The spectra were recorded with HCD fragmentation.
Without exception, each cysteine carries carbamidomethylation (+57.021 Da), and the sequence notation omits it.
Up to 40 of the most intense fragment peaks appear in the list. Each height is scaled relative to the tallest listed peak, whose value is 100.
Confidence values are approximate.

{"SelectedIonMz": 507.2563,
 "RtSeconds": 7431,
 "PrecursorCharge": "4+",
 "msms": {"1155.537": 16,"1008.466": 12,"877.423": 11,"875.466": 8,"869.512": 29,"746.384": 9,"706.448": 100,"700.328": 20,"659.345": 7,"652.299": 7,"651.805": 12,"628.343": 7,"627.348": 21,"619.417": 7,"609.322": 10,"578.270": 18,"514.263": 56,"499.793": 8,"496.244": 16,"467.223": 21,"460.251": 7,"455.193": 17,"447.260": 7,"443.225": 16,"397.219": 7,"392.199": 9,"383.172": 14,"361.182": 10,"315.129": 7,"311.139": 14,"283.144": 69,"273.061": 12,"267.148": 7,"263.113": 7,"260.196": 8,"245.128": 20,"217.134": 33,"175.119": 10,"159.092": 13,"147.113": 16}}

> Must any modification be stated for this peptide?
None.

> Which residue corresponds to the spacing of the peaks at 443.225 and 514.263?
The gap is 71.038, which matches alanine (A), residue mass 71.037.

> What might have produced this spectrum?
KAQDALPFFMMHLGYEK [almost certain]

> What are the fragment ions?
147.113 is y(1)+; 315.129 is internal AQD; 392.199 is internal PFF; 443.225 is b(4)+; 467.223 is y(11)+++; 496.244 is y(4)+; 514.263 is b(5)+; 578.270 is y(9)++; 609.322 is y(5)+; 627.348 is b(6)+; 651.805 is y(10)++; 700.328 is y(11)++; 746.384 is y(6)+; 877.423 is y(7)+; 1008.466 is y(8)+; 1155.537 is y(9)+

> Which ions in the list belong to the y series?
y1, y4, y5, y6, y7, y8, y9, y10 and y11.

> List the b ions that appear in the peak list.
b4, b5 and b6.